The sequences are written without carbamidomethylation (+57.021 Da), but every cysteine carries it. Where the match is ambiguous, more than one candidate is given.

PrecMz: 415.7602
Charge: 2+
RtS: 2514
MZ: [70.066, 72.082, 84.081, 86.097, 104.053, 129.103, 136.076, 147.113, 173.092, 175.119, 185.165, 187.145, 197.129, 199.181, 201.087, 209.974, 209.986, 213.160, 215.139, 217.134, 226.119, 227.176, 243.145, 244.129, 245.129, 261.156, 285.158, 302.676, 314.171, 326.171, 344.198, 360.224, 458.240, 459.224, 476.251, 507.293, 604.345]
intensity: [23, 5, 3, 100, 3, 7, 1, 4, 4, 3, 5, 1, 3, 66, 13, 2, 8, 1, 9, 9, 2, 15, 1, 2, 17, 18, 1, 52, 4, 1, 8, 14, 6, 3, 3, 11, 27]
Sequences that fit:
* LLPFVNK	near certain
Modifications: none | Monoisotopic mass: 829.5062 Da | Explained intensity: 85% | Bond coverage: 5 of 6 | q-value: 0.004 | Taxon: Synechocystis sp. | Precursor neutral mass: 829.506 Da | Residues the ladder does not order: none
Marked peaks:
70.066  P immonium
72.082  V immonium
84.081  K-NH3 immonium
86.097  L/I immonium
129.103  y1-H2O
147.113  y1
199.181  a2
217.134  internal-PF-CO
227.176  b2
243.145  y2-H2O
244.129  y2-NH3
245.129  internal-PF
261.156  y2
302.676  y5++
344.198  internal-PFV
360.224  y3
458.240  internal-PFVN
507.293  y4
604.345  y5

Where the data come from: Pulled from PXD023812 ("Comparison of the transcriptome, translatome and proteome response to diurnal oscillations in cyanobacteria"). The sample material stems from Synechocystis sp. PCC 6803 substr. GT-I. The peptides result from digestion with trypsin. Setup: Q Exactive HF, HCD.